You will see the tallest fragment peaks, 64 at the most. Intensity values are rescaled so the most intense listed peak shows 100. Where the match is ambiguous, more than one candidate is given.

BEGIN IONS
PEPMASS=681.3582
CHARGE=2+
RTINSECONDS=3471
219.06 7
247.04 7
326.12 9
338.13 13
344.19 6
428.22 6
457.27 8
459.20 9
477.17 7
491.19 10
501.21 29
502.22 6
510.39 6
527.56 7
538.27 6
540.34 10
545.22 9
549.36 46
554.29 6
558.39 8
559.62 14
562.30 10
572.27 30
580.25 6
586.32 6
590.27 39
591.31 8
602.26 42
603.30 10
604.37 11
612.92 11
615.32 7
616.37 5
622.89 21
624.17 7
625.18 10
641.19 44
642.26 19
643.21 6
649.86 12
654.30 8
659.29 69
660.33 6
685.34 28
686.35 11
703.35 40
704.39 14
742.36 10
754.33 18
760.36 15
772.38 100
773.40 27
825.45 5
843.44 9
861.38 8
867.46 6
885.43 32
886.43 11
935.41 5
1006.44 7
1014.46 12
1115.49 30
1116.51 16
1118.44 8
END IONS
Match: VFTELIGTYYR, 99%
Molecular formula: C65H96N14O18
Share of listed intensity explained: 74%
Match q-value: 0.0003
From protein: dTDP-glucose 4,6-dehydratase (TCDM_01461, V5BU59)
Taxon: Trypanosoma cruzi
Order not fixed by the main ion series: V1-F2, Y10-R11
Assigned peaks: y2 at 338.13 | y3 at 501.21 | y4 at 602.26 | y5 at 659.29 | y6 at 772.38 | y7 at 885.43 | y8 at 1014.46 | y9 at 1115.49 | y9 2+ at 558.39 | b2 at 247.04 | b4 at 477.17 | b5 at 590.27 | b6 at 703.35 | b7 at 760.36 | b8 at 861.38 | y6-H2O at 754.33 | y7-H2O at 867.46 | y9-H2O 2+ at 549.36 | y10-H2O 2+ at 622.89 | b4-H2O at 459.20 | b5-H2O at 572.27 | b6-H2O at 685.34 | b7-H2O at 742.36 | b8-H2O at 843.44 | b9-H2O at 1006.44 | a2 at 219.06 | a5 at 562.30 | y3 iso1 at 502.22 | b5 iso1 at 591.31 | y4 iso1 at 603.30 | y5 iso1 at 660.33 | b6-H2O iso1 at 686.35 | b6 iso1 at 704.39 | y6 iso1 at 773.40 | y7 iso1 at 886.43 | y9 iso1 at 1116.51

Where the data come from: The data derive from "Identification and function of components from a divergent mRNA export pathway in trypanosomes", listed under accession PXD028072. The sample was obtained from Trypanosoma cruzi Dm28c. Sample details: strain: Dm28c; treatment: pull-down bait TcSub2. Proteins were subjected to digestion with trypsin. These spectra were measured on LTQ Orbitrap XL ETD. Fragment m/z values are accurate only to about 0.5.